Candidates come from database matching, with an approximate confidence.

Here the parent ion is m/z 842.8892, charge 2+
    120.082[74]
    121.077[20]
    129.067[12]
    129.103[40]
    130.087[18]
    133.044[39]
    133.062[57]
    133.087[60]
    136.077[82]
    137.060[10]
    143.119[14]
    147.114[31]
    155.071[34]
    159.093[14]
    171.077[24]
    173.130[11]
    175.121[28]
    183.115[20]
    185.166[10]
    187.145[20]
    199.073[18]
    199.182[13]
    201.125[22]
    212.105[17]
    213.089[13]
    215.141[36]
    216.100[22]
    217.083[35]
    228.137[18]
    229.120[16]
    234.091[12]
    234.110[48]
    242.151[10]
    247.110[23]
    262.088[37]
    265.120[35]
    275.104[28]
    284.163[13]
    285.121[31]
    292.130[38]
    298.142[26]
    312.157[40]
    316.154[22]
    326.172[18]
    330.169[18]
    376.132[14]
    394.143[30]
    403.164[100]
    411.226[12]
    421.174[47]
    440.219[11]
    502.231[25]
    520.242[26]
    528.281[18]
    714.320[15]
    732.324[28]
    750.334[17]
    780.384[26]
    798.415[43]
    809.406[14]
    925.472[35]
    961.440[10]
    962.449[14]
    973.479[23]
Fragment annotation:
y1: 133.062
y2: 234.110
y3: 394.143
b3: 421.174
b4: 520.242
b6: 750.334
y2-H2O: 216.100
y2-NH3: 217.083
y3-H2O: 376.132
b2-H2O: 275.104
b3-H2O: 403.164
b4-H2O: 502.231
b6-H2O: 732.324
a2: 265.120
internal VDT-H2O: 298.142
internal VET-H2O: 312.157
internal VDT: 316.154
internal VET: 330.169
Imm-C(cam): 133.044
Imm-Y: 136.077
Rank 1: EYQVETIVDTLC[Carbamidomethyl]TN
Probability: 90%
Monoisotopic mass: 1683.7662 Da
Precursor mass error: -1.4 ppm
Neutral mass: 1683.764 Da

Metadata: Taxon: Homo sapiens. The digest was prepared with trypsin. Measurements were performed with Q Exactive as the instrument. Processing: isotope clusters collapsed and converted to charge 1; other peaks left as measured.